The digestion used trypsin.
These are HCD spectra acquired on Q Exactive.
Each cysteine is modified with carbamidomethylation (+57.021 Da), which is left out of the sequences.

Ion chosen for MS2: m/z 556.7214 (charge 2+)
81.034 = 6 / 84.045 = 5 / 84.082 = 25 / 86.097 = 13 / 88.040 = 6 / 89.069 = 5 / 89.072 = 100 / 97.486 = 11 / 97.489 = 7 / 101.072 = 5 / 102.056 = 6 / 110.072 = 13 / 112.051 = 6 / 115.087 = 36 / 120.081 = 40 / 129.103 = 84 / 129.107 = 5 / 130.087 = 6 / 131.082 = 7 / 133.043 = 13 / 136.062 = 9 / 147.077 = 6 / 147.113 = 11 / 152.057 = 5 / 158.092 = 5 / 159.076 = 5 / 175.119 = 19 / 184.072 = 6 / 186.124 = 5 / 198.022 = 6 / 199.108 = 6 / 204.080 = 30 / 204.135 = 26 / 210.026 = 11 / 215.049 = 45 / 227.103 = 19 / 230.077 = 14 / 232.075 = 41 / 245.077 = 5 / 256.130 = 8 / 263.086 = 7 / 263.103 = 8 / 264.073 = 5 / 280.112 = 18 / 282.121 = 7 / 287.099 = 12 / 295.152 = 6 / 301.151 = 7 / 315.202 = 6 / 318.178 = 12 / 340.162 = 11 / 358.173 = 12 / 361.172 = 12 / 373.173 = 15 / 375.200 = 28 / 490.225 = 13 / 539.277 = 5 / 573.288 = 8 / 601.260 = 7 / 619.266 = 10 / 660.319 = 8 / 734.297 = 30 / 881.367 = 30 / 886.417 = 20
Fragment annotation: 147.113 is y1, 204.135 is y2, 318.178 is y3, 375.200 is y4, 490.225 is y5, 619.266 is y6, 734.297 is y7, 881.367 is y8, 232.075 is b2, 129.103 is y1-18, 130.087 is y1-17, 186.124 is y2-18, 301.151 is y3-17, 358.173 is y4-17, 601.260 is y6-18, 204.080 is a2, 287.099 is DGN internal, 84.045 is immonium E-18, 84.082 is immonium K-17, 88.040 is immonium D, 102.056 is immonium E, 120.081 is immonium F, 133.043 is immonium C(cam)
Best match: ACFDEDGNGK, firm
Modifications: only the fixed ones
Molecular formula: C44H65N13O19S
Share of listed intensity explained: 47%
Backbone bonds with an ion: 8 of 9
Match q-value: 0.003
Order taken from the database: A1-C2